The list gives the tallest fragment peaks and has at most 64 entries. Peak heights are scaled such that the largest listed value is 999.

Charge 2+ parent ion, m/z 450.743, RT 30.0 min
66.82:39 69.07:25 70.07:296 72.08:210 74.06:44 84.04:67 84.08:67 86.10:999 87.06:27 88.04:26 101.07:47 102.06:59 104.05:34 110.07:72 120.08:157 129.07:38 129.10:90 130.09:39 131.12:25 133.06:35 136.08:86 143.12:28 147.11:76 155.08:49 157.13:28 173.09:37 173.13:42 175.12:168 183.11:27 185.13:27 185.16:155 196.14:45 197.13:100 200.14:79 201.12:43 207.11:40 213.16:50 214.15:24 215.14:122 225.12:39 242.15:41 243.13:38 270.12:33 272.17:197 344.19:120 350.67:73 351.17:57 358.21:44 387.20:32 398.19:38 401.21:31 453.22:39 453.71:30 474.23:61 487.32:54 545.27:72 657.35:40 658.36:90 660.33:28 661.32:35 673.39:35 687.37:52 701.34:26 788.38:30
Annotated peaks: 86.10 = immonium L/I, 70.07 = immonium P, 175.12 = y1, 215.14 = a2, 658.36 = y6, 545.27 = y5, 84.04 = immonium E-H2O, 474.23 = y4, 102.06 = a1, 225.12 = b2-H2O, 243.13 = b2, 387.20 = y3, 88.04 = immonium D
Peptide call: EILASPDR
Confidence: moderate, 75%

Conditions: Material from Giardia lamblia ATCC 50803 was analysed. Experimental condition: material: trophozoite cells; medium: TYI-S-33; strain: WB-C6; genotype: parental, metronidazole sensitive. The sample was digested using trypsin. The peptide ions were fragmented by HCD; the mass spectrometer was Q Exactive Plus.